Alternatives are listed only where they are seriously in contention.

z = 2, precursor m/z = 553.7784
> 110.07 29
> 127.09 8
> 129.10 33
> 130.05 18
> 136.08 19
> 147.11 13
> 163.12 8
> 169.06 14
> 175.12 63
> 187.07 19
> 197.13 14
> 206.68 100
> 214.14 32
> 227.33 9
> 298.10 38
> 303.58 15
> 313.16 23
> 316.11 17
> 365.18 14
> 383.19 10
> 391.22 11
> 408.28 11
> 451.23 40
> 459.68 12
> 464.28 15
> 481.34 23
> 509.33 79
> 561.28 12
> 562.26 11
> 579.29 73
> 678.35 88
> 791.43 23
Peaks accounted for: 175.12 is y(1) +R | 451.23 is y(3) +FE | 579.29 is y(4) +Q | 678.35 is y(5) +V | 791.43 is y(6) +I | 187.07 is b(2) +EG | 316.11 is b(3) +E | 561.28 is y(4)-H2O | 562.26 is y(4)-NH3 | 169.06 is b(2)-H2O | 298.10 is b(3)-H2O
ID: EGEIVQFER (99%)
PTMs: none
Theoretical neutral mass: 1105.5404 Da
Explained intensity: 45%
Backbone bonds with an ion: 6 of 8
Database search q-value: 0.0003
Protein match: Glutamate--tRNA ligase (gltX, Q8U064)
Protein positions: 543-551
Observed mass: 1105.542 Da
Residues whose order the peaks leave open: E1-G2, F7-E8

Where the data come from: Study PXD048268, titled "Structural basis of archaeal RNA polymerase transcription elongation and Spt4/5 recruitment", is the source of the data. The sample was sourced from Pyrococcus furiosus. Sample details: material: His-tag affinity eluate from cell lysate; genotype: His-tagged rpoD (RNA polymerase subunit D); treatment: pulldown bait: His-tagged RNA polymerase; time: 12 hours growth; medium: half-strength SME with yeast extract, peptone, pyruvate; setting: 95 °C, anaerobic. Digestion enzyme: trypsin. Acquired on Q Exactive HF.